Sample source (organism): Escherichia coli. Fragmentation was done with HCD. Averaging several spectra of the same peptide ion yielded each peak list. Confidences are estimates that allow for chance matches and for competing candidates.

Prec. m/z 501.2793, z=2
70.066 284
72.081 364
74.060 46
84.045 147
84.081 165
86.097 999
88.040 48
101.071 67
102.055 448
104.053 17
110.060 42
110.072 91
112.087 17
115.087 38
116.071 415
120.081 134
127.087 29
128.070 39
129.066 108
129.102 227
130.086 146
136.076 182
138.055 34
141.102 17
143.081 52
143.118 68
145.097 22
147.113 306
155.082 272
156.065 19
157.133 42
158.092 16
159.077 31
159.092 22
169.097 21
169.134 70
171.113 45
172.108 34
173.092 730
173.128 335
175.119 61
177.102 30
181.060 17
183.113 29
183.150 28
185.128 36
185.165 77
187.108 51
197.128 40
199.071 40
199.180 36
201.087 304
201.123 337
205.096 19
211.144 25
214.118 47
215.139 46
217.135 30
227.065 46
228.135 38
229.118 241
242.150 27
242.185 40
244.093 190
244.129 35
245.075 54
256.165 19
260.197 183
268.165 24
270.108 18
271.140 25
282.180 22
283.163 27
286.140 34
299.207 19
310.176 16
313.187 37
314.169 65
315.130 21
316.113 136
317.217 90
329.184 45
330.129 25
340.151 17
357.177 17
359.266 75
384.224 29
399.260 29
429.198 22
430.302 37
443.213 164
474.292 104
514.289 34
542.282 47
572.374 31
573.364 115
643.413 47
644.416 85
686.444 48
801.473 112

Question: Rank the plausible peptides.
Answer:
1. AEDLVDVLK (confident, 99%)

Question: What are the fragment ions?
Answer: 86.097 imm. L/I, 173.092 a2, 102.055 imm. E, 72.081 imm. V, 147.113 y1, 201.087 b2, 129.102 y1-H2O, 260.197 y2, 84.081 imm. K-NH3, 443.213 int(DLVD), 84.045 imm. E-H2O, 130.086 y1-NH3, 316.113 b3, 573.364 y5, 801.473 y7, 474.292 y4, 359.266 y3, 314.169 int(VDV), 686.444 y6, 88.040 imm. D, 242.185 y2-H2O, 429.198 b4

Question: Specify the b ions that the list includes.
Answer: b2, b3 and b4.

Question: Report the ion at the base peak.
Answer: It is imm. L/I at m/z 86.097: the immonium ion of leucine or isoleucine.

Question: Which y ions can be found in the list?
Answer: y1, y2, y3, y4, y5, y6 and y7.